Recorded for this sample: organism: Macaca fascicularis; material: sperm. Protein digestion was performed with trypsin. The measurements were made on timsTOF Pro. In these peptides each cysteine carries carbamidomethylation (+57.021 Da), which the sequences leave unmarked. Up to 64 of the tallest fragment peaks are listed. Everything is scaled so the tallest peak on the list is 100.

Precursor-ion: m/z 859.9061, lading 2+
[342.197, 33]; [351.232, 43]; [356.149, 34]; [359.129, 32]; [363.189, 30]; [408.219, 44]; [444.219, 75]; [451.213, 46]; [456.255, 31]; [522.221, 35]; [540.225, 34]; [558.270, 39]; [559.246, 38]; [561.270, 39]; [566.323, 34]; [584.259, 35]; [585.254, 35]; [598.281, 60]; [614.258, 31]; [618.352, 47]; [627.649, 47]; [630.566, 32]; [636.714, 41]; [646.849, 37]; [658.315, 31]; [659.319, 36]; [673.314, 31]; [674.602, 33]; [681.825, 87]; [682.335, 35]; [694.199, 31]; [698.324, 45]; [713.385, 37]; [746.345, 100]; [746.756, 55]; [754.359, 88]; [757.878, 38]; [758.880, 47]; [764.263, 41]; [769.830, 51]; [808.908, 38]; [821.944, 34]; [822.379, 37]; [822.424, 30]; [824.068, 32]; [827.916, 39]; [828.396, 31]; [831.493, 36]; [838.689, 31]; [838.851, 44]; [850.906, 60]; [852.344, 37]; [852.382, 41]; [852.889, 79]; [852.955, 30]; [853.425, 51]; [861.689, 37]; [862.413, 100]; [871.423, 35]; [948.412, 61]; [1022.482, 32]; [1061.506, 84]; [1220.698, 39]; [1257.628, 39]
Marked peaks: 359.129 b4, 408.219 b5-64, 559.246 b6, 658.315 b7, 698.324 y5, 757.878 y13^2, 850.906 prec-18^2, 948.412 y7, 1061.506 y8
Suggested sequence: M[Oxidation]GPGLSVLSYTYVCR
Confidence in the match: 0.90
Elemental formula: C75H119N19O23S2; Precursor mass error: -11.1 ppm; Intensity explained: 15%; Cleavages seen: 6 of 14; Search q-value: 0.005; Order taken from the database: M1-G2, P3-G4, L5-S6, S9-Y10, T11-R15